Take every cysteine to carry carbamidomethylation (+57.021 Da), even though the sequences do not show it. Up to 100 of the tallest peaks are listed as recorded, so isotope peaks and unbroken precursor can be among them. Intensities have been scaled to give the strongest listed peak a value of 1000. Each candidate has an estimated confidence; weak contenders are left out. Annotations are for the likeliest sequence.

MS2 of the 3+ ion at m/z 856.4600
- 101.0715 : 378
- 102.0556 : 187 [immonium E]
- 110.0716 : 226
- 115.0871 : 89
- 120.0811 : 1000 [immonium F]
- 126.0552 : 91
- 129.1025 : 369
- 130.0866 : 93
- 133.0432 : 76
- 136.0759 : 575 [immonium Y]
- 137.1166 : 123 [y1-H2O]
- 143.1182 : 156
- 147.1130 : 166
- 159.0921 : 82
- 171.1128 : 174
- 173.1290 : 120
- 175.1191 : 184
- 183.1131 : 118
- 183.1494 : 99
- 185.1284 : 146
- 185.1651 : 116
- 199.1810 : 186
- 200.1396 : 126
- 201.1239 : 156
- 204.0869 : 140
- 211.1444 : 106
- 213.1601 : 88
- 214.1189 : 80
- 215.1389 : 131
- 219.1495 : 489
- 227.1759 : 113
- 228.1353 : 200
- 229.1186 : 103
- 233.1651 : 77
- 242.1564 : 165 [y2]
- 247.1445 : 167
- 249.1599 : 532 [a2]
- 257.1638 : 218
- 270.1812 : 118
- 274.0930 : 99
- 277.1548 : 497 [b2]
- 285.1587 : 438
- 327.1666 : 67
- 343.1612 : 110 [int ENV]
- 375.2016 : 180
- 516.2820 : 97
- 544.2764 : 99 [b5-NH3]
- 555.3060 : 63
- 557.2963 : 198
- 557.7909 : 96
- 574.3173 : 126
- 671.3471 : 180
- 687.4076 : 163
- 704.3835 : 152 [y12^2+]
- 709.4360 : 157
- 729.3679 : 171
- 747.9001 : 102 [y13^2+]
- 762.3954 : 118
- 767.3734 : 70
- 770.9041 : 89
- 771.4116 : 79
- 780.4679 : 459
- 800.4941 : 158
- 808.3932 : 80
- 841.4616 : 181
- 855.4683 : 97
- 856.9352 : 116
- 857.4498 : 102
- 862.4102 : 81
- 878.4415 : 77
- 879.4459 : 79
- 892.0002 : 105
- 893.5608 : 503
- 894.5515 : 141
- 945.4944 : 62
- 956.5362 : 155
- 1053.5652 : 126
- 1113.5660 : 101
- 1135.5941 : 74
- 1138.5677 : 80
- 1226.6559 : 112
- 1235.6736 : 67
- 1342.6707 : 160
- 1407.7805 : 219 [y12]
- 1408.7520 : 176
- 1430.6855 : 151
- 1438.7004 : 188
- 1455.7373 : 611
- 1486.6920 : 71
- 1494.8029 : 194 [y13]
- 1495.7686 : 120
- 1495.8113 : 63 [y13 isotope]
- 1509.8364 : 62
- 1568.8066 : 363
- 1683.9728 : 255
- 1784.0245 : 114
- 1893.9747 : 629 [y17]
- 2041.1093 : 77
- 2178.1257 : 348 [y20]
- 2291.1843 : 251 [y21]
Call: LYIGNLGENVSPLDLESLFK(+8)DSK(+8) - uncertain
Measured neutral mass: 2566.358 Da

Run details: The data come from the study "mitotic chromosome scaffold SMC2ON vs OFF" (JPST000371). The sample derives from Gallus gallus. The study compares the protein composition of mitotic chromosome scaffolds from chicken cells with the condensin subunit SMC2 switched on or off. It uses SILAC labelling so that both conditions are mixed and quantified within the same runs. Mitotic chromosome scaffolds isolated from SILAC-labelled cells with SMC2 on or off, mixed, digested and analysed by LC-MS/MS with HCD on an LTQ Orbitrap Velos. Sample details: material: mitotic chromosome scaffold; silac mix: SMC2 on versus SMC2 off. The digestion used trypsin. The peptides were measured on LTQ Orbitrap Velos.